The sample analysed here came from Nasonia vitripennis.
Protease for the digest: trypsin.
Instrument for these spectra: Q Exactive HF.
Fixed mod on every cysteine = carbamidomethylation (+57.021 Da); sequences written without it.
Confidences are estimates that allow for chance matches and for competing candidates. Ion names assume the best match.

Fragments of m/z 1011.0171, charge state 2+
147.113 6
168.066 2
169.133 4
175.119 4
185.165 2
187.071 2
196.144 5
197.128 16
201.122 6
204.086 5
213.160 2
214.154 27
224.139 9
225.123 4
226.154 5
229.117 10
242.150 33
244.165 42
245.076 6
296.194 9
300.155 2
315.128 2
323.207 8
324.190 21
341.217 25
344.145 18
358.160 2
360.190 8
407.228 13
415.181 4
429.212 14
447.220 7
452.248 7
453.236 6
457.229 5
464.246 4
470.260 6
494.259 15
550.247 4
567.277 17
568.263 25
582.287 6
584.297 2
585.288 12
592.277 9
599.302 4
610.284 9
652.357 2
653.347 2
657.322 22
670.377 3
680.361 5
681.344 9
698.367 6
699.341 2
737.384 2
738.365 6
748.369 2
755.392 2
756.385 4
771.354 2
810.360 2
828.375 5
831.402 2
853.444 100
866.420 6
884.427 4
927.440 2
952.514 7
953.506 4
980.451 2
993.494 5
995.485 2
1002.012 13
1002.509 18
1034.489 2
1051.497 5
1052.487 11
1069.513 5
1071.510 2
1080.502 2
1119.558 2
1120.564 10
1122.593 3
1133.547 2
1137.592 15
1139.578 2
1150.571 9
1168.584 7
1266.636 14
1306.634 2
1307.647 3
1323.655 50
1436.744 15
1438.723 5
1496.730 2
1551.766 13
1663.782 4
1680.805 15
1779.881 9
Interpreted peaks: 147.113 (y1); 169.133 (int VP-CO); 185.165 (int LV-CO); 187.071 (int GE); 197.128 (int VP); 201.122 (int VE-CO); 213.160 (int LV); 214.154 (a2); 224.139 (b2-H2O); 225.123 (b2-NH3); 226.154 (y2-H2O); 229.117 (int VE); 242.150 (b2); 244.165 (y2); 245.076 (int ED); 296.194 (int VPV); 300.155 (int LGE); 315.128 (int GEQ); 323.207 (b3-H2O); 324.190 (b3-NH3); 341.217 (b3); 344.145 (int VED); 358.160 (int EDL); 360.190 (int PVY); 407.228 (y3); 415.181 (int EDLG); 447.220 (int PVYS); 452.248 (b4-H2O); 453.236 (b4-NH3); 457.229 (int LVED); 470.260 (b4); 494.259 (y4); 567.277 (b5-H2O); 568.263 (b5-NH3); 585.288 (b5); 610.284 (int PVYSY); 657.322 (y5); 670.377 (a6); 680.361 (b6-H2O); 681.344 (b6-NH3); 698.367 (b6); 737.384 (b7-H2O); 738.365 (b7-NH3); 755.392 (b7); 756.385 (y6); 853.444 (y7); 866.420 (b8-H2O); 884.427 (b8); 952.514 (y8); 1002.012 (precursor-H2O++); 1002.509 (precursor-NH3++); 1051.497 (b10-H2O); 1052.487 (b10-NH3); 1069.513 (b10); 1120.564 (y10-NH3); 1137.592 (y10); 1150.571 (b11-H2O); 1168.584 (b11); 1266.636 (y11); 1306.634 (y12-NH3); 1323.655 (y12); 1436.744 (y13); 1551.766 (y14); 1663.782 (y15-NH3); 1680.805 (y15); 1779.881 (y16)
Call: QLVEDLGEQGVPVYSYPK
Assignment confidence: almost certain, 99%
PTMs: none; Calculated mass: 2020.0153 Da; Bonds covered: 15 of 17; Protein match: Fatty acid synthase (100121447, A0A7M7GC03); Protein positions: 1085-1102; Protein's organism: Nasonia vitripennis; Order not fixed by the main ion series: Q1-L2, Q9-G10